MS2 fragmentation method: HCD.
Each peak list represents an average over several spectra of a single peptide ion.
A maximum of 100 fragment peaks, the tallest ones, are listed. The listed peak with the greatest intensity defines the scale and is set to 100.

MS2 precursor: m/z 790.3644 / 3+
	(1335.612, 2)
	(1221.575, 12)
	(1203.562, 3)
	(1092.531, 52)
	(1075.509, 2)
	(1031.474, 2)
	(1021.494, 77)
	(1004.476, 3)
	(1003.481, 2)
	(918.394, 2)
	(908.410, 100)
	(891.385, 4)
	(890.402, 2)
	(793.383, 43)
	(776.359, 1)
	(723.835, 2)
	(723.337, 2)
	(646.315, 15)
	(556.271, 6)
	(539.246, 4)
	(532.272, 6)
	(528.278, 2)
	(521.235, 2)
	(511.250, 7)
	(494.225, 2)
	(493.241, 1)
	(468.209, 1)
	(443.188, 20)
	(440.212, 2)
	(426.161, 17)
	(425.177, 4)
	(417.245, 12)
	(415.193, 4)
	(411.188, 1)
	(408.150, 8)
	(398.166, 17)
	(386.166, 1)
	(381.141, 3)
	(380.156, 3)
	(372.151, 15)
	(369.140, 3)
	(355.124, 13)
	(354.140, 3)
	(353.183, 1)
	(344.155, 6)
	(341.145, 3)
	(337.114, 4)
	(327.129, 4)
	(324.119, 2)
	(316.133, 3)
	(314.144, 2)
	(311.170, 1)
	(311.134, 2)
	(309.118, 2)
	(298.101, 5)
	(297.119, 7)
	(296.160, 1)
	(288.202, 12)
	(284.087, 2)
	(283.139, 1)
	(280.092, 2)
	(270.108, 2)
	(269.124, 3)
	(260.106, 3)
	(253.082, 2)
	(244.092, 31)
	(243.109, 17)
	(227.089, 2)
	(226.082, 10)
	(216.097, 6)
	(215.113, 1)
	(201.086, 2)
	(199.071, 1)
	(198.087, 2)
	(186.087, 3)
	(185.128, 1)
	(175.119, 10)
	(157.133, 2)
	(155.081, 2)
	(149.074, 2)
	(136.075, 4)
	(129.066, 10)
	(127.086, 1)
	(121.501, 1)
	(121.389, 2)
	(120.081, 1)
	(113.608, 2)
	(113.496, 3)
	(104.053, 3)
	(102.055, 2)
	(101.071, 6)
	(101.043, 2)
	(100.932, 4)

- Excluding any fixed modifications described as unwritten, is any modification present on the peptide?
  Yes. What should be reported: oxidation on M1.

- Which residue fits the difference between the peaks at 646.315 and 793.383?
  It works out to 147.068, which fits phenylalanine (F) (residue mass 147.068).

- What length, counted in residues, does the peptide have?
  The peptide is 20 residues long.

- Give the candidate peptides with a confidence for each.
  M(ox)SERETRGANEAIDFNDELR
Confidence in the match: almost certain
Other possibilities: n/a

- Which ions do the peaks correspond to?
  internal-GA-CO at 101.071, imm. E at 102.055, imm. M at 104.053, imm. F at 120.081, internal-GA at 129.066, internal-AI-CO at 157.133, y1 at 175.119, internal-AI at 185.128, internal-AN at 186.087, internal-EA at 201.086, internal-NE-CO at 216.097, internal-NE-H2O at 226.082, internal-NE-H2O+i at 227.089, internal-GAN at 243.109, internal-NE at 244.092, y2 at 288.202, internal-GANE at 372.151, internal-ANEA at 386.166, internal-ERE at 415.193, y3 at 417.245, y8(2+) at 511.250, y4 at 532.272, y5 at 646.315, y13-H2O(2+) at 723.337, y13-H2O(2+)+i at 723.835, y6-NH3 at 776.359, y6 at 793.383, y7-H2O at 890.402, y7-NH3 at 891.385, y7 at 908.410, y17(2+) at 1003.481, y8-NH3 at 1004.476, y8 at 1021.494, y9-NH3 at 1075.509, y9 at 1092.531, y10-H2O at 1203.562, y10 at 1221.575, y11 at 1335.612

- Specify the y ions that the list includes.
  y1, y2, y3, y4, y5, y6, y7, y8, y9, y10, y11 and y17.

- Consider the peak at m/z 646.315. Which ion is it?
  At m/z 646.315: y5, corresponding to the last 5 residues (NDELR), charge 1+.

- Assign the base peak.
  The peak at m/z 908.410 belongs to y7, i.e. the last 7 residues (DFNDELR), charge 1+.